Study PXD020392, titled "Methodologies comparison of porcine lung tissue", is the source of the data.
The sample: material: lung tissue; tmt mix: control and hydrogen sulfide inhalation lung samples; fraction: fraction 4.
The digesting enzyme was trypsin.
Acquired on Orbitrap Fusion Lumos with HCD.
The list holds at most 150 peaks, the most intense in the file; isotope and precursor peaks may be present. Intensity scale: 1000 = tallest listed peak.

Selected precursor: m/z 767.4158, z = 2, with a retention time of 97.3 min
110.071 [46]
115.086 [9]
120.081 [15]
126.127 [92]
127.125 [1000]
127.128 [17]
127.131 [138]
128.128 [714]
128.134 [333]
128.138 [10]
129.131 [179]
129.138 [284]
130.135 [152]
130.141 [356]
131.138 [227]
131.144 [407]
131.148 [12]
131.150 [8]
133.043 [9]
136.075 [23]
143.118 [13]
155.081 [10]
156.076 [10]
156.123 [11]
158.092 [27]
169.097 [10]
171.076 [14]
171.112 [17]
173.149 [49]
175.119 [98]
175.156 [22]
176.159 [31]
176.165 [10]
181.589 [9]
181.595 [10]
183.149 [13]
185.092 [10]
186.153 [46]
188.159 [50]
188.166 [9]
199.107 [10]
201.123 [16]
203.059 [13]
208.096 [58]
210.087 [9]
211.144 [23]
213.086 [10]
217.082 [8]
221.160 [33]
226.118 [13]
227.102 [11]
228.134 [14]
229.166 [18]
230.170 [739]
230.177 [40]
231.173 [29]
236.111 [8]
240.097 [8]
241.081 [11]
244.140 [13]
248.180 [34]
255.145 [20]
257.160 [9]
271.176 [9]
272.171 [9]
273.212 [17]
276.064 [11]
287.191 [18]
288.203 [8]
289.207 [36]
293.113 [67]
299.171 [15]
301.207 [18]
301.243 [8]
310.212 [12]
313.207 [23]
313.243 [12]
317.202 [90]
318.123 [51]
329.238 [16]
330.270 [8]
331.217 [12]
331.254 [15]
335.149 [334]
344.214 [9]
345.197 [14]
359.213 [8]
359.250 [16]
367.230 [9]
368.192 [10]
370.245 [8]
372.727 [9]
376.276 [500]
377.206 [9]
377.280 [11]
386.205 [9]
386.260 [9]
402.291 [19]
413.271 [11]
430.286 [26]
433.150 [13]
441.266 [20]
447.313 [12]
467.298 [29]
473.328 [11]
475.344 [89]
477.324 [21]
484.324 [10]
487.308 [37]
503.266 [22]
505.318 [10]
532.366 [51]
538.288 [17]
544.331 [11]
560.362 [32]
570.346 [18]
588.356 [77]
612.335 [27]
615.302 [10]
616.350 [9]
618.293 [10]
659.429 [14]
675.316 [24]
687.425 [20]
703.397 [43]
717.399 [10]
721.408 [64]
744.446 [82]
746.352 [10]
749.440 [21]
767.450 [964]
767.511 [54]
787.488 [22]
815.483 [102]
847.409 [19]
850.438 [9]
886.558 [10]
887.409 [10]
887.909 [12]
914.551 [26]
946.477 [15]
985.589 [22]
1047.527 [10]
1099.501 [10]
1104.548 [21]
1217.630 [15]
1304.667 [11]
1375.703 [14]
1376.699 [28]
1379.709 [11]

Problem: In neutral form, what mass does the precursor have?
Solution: 1532.817 Da, the result of (m/z minus 1.00728) times 2.

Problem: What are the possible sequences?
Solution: (+229.16)-SLGTVGAVAVDC(+57.02)R
Chance of being right: 0.99
Also possible: nothing close

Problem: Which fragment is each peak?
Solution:
- y1, 175.119
- y2, 335.149
- y8, 847.409
- y9, 946.477
- y10, 1047.527
- y11, 1104.548
- y12, 1217.630
- b1, 317.202
- b2, 430.286
- b3, 487.308
- b4, 588.356
- b5, 687.425
- b6, 744.446
- b7, 815.483
- b8, 914.551
- b9, 985.589
- y1-NH3, 158.092
- y2-NH3, 318.123
- y3-NH3, 433.150
- b4-H2O, 570.346
- a1, 289.207
- a2, 402.291
- a4, 560.362
- a5, 659.429
- a7, 787.488
- a8, 886.558
- int. VGA, 228.134
- int. GAVA, 299.171
- C(cam) immonium, 133.043
- cleaved tag, 230.170
- tag reporter, 126.127
- tag reporter, 127.125
- tag reporter, 127.128
- tag reporter, 127.131
- tag reporter, 128.128
- tag reporter, 128.134
- tag reporter, 128.138
- tag reporter, 129.131
- tag reporter, 129.138
- tag reporter, 130.135
- tag reporter, 130.141
- tag reporter, 131.138
- tag reporter, 131.144
- tag reporter, 131.148
- tag reporter, 131.150
- cleaved tag isotope, 231.173

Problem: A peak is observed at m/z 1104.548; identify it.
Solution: m/z 1104.548 is assigned as y11, that is, the last 11 residues (GTVGAVAVDCR), charge 1+.

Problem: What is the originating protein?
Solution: Isoaspartyl peptidase/L-asparaginase (ASRGL1, A0A4X1VGM4), residues 178 to 190 (other genes whose proteins hold it: 4).